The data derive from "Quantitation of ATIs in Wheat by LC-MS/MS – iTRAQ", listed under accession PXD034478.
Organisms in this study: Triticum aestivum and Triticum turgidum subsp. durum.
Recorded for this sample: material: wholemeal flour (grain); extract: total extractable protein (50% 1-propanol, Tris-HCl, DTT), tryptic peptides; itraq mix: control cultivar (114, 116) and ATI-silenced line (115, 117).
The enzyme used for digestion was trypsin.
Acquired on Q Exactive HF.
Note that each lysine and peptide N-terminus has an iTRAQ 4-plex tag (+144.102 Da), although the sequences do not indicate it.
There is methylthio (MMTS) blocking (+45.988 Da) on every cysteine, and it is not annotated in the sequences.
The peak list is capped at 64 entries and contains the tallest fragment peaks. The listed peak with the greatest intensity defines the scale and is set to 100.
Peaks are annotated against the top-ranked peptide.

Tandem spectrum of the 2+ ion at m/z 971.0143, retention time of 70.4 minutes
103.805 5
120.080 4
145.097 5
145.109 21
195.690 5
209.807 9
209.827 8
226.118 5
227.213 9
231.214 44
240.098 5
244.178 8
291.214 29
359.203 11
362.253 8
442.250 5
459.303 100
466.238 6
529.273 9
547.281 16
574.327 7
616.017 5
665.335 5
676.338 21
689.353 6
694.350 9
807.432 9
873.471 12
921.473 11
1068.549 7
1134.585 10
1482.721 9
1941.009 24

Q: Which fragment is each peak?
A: y1 +K at 291.214, y2 +A at 362.253, y3 +P at 459.303, y4 +D at 574.327, y5 +D at 689.353, y7 +AI at 873.471, y9 +NF at 1134.585, b1 +V at 244.178, b2 +D at 359.203, b4 +TS at 547.281, b5 +F at 694.350, b6 +L at 807.432, b7 +N at 921.473, b8 +F at 1068.549, b12 at 1482.721, b4-H2O at 529.273, b5-H2O at 676.338, parent at 1941.009, immonium F at 120.080, cleaved tag at 145.109

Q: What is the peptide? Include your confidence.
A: VDTSFLNFAIDDPAK 99%

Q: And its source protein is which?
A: Glucose-1-phosphate adenylyltransferase large subunit, chloroplastic/amyloplastic (AGP-L, P12299, Triticum aestivum), residues 282 to 296 (other genes whose proteins hold it: 6).